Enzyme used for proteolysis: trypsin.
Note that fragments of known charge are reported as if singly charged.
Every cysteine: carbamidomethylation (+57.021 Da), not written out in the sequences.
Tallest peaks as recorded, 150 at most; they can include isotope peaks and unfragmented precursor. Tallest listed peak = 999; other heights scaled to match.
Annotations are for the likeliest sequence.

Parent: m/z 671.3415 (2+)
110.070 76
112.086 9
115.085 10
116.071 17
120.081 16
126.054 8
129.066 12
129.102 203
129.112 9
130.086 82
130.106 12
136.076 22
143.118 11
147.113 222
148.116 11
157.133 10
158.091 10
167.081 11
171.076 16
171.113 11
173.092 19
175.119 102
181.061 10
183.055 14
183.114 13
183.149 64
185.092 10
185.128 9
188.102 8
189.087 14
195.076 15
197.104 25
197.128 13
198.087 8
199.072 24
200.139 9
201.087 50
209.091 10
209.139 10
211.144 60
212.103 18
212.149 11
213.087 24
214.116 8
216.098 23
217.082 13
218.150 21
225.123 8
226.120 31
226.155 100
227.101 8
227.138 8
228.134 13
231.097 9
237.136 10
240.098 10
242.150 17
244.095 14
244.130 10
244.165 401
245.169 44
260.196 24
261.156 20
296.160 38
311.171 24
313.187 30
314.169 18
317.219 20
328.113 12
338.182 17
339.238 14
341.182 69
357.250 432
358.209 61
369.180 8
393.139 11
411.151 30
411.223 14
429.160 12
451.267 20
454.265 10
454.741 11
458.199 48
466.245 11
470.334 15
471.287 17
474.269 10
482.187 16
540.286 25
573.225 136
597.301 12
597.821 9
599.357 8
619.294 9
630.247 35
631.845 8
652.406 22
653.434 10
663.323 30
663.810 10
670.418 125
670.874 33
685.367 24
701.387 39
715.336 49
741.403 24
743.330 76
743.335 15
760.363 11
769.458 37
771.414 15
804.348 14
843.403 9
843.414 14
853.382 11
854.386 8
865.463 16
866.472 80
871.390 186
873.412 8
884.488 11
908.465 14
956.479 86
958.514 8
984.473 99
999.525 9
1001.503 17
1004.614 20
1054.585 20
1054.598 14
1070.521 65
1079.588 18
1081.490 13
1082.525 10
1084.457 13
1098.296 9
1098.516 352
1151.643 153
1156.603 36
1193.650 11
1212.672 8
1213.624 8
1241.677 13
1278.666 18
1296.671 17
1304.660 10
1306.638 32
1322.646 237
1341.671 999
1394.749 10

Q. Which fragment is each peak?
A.
y1	147.113
y2	244.165
y3	358.209
y4	471.287
y7	769.458
y8	884.488
b4	458.199
b5	573.225
b6	630.247
b7	743.330
b8	871.390
b9	984.473
b10	1098.516
y1-H2O	129.102
y1-NH3	130.086
y2-H2O	226.155
y2-NH3	227.138
y3-NH3	341.182
y4-NH3	454.265
y8-H2O	866.472
b2-NH3	197.104
b8-H2O	853.382
b10-NH3	1081.490
a7	715.336
a9	956.479
a10	1070.521
parent	1341.671
immonium R-NH3	112.086
y1-H2O isotope	130.106
y1 isotope	148.116
y2 isotope	245.169
b8-H2O isotope	854.386

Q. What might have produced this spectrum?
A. GREDDGLQLNPK
Estimated probability: 0.99